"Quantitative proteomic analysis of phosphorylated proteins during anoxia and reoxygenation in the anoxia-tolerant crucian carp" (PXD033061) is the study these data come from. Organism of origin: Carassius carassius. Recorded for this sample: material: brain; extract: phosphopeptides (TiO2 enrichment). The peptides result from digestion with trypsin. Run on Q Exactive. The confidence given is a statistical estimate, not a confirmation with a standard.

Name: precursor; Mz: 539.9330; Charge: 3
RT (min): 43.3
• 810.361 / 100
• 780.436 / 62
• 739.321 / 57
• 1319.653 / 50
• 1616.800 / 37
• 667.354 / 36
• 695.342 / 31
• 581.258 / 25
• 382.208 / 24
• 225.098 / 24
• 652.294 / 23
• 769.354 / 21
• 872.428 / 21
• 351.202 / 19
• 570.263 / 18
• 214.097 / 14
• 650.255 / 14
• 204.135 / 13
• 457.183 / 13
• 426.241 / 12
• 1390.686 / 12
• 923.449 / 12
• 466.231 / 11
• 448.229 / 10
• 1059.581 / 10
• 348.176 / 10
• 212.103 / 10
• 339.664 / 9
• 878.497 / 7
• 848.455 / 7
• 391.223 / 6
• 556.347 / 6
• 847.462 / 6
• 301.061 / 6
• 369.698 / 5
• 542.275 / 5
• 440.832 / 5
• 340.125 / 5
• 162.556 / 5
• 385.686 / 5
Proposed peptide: SHDNKLLASADDFGK (prob. 99%)
Theoretical neutral mass: 1616.7794 Da | Explained intensity: 49% | Backbone bonds with an ion: 10 of 14 | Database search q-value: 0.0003
Peaks accounted for: 204.14 [y2] | 225.10 [b2] | 339.66 [b6-NH3++] | 340.13 [b3] | 348.18 [b6++] | 351.20 [y3] | 466.23 [y4] | 581.26 [y5] | 652.29 [y6] | 667.35 [a6] | 695.34 [b6] | 739.32 [y7] | 810.36 [y8] | 923.45 [y9]